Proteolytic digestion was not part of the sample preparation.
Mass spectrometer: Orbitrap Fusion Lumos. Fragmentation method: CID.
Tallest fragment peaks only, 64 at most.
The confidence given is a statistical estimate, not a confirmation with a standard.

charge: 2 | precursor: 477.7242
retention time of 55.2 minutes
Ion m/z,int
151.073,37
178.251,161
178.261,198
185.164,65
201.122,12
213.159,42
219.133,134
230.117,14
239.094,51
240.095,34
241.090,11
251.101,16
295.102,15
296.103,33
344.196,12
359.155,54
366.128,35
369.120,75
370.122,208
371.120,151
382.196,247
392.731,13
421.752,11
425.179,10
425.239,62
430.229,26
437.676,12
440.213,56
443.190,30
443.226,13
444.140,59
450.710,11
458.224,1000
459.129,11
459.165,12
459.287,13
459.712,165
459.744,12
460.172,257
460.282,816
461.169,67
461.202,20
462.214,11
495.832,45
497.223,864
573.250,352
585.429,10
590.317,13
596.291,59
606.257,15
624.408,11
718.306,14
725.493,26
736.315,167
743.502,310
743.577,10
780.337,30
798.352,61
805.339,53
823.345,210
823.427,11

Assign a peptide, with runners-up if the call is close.
GVSDVDYSL
Confidence in the match: 0.99

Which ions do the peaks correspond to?
mz,ion
458.224,b5
497.223,y4
573.250,b6
382.196,y3
823.345,b8
736.315,b7
219.133,y2
798.352,y7
596.291,y5
440.213,b5-H2O
359.155,b4
805.339,b8-H2O
366.128,internal DYS
780.337,y7-H2O
430.229,a5
251.101,internal YS
718.306,b7-H2O
201.122,y2-H2O

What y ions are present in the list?
y2, y3, y4, y5 and y7.

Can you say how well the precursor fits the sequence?
m/z calculated: 477.7244. Resulting error: -0.4 ppm.